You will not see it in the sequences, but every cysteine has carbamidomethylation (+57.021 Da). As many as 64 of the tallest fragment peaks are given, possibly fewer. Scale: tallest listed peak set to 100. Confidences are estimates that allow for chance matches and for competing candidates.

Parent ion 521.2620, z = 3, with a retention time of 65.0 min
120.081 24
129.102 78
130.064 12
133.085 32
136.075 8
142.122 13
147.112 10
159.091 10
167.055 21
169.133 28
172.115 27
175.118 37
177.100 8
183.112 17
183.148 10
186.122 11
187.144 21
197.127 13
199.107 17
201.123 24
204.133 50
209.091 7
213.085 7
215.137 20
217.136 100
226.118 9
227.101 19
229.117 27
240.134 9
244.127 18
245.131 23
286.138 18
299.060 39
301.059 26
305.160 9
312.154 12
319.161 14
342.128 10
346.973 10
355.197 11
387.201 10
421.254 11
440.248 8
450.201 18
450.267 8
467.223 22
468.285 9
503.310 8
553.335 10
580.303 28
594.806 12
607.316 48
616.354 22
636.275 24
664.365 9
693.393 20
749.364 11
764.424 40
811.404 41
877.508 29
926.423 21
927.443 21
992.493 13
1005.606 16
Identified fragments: 147.112 y1 +K, 204.133 y2 +G, 319.161 y3 +D, 450.201 y4 +M, 636.275 y5 +W, 749.364 y6 +I, 992.493 y8 +DK, 594.806 y10(2+) +PV, 245.131 b2 +ML, 129.102 y1-H2O, 186.122 y2-H2O, 217.136 a2, 312.154 int PVD, 440.248 int PVDK, 553.335 int PVDKI, 159.091 imm(W)
Call: MLEPVDKIWMDGK
Confidence: very high
Chemical formula: C70H112N16O20S2 | Error: -2.5 ppm | Protein: Branched-chain-amino-acid aminotransferase (ilvE, A0A0K2GA12) | Residues the ladder does not order: M1-L2, P4-V5, D6-K7
Further peaks fit a co-eluting peptide: LDGFGEVFR, 2+, precursor 520.26. Ions: 175.118 y1, 229.117 b2, 286.138 b3, 421.254 y3, 607.316 y5, 811.404 y7

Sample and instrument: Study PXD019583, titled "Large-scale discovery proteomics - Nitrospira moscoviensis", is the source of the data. The biological source of the sample is Nitrospira moscoviensis. Recorded for this sample: run type: fraction series; strain: M-1; genome: NZ_CP011801.1; material: cells; medium: NOB mineral salts medium with nitrite; setting: membrane bioreactor, steady state; extract: soluble protein fraction, high pH reversed-phase fractionated; fraction: high pH fraction 5. Enzyme: trypsin. Data were collected on Q Exactive.